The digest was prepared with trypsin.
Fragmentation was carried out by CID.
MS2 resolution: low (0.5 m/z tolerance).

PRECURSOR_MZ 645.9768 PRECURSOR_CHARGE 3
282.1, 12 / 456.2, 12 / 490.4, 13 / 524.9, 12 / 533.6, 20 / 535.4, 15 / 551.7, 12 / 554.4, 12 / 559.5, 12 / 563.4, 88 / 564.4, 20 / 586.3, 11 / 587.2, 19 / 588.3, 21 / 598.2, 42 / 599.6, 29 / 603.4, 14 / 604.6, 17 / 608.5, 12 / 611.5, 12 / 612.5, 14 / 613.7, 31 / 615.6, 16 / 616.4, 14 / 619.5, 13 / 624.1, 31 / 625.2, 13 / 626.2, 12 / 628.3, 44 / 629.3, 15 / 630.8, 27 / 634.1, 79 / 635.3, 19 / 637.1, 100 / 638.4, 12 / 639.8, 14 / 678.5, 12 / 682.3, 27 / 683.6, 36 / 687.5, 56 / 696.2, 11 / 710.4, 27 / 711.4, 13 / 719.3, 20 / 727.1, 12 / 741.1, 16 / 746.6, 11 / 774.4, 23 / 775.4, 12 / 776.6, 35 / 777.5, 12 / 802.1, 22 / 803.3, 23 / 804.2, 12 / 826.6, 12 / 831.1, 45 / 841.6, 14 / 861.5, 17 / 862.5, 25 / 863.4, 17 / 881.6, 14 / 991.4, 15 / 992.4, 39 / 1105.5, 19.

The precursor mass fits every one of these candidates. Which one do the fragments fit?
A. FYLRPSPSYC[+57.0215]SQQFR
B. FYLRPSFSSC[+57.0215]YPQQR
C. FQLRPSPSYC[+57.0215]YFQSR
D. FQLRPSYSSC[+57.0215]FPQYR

Best fit: D

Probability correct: 99%
Labelled peaks: 490.4 is b8++, 563.4 is y4, 564.4 is y4 isotope, 613.7 is b10++, 687.5 is b11++, 696.2 is y11++, 710.4 is y5, 774.4 is y12++, 831.1 is y13++, 881.6 is b14++